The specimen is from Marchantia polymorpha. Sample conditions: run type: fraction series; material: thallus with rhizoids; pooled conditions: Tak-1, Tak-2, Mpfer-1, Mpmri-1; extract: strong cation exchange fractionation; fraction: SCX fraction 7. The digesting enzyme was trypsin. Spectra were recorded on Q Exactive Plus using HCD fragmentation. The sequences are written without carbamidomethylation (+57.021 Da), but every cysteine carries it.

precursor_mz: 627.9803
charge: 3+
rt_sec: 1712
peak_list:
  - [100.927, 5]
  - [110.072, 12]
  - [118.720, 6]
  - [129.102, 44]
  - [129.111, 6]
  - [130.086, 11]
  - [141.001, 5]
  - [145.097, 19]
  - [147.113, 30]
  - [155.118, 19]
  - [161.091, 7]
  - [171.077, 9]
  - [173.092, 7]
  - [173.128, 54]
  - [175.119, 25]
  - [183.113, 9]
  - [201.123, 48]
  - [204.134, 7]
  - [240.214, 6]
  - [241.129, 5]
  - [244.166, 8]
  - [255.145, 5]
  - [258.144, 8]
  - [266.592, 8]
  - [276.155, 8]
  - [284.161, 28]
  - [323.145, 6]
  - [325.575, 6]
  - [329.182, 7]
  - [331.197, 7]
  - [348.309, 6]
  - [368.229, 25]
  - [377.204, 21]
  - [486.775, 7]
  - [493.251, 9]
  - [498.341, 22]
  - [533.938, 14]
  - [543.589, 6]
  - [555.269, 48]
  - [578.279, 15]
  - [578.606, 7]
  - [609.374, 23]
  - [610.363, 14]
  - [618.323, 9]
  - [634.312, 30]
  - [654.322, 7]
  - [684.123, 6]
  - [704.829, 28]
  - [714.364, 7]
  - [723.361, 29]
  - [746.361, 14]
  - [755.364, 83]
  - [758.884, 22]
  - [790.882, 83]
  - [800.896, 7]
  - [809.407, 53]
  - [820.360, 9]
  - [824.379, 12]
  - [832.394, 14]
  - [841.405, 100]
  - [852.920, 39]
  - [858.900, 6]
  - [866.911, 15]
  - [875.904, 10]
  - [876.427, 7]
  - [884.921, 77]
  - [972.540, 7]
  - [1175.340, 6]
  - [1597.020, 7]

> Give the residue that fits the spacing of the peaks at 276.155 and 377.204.
Here the gap is 101.049, a match for threonine (T) with its residue mass of 101.048.

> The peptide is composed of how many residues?
18 residues.

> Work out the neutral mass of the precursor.
The neutral mass is 1880.919 Da, from (m/z − 1.00728) × 3.

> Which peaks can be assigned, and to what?
129.102 (y1-H2O), 130.086 (y1-NH3), 145.097 (TA-CO internal), 147.113 (y1), 173.092 (TA internal), 173.128 (a2), 183.113 (b2-H2O), 201.123 (b2), 258.144 (y2-H2O), 276.155 (y2), 284.161 (b3-H2O), 377.204 (y3), 578.279 (b12-NH3^2), 654.322 (y12^2), 723.361 (y14-CH4SO^2), 746.361 (y14-H2O^2), 755.364 (y14^2), 758.884 (y15-CH4SO^2), 790.882 (y15^2), 809.407 (y16-CH4SO^2), 824.379 (y8), 832.394 (y16-H2O^2), 841.405 (y16^2), 852.920 (y17-CH4SO^2), 884.921 (y17^2)

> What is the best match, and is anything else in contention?
LSTATTRPTEGGSM(ox)VTEK
Confidence: 0.99

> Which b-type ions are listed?
b2.

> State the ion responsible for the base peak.
That's y16^2 at m/z 841.405, in other words the last 16 residues (TATTRPTEGGSMVTEK), charge 2+.

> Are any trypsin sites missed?
No missed cleavages.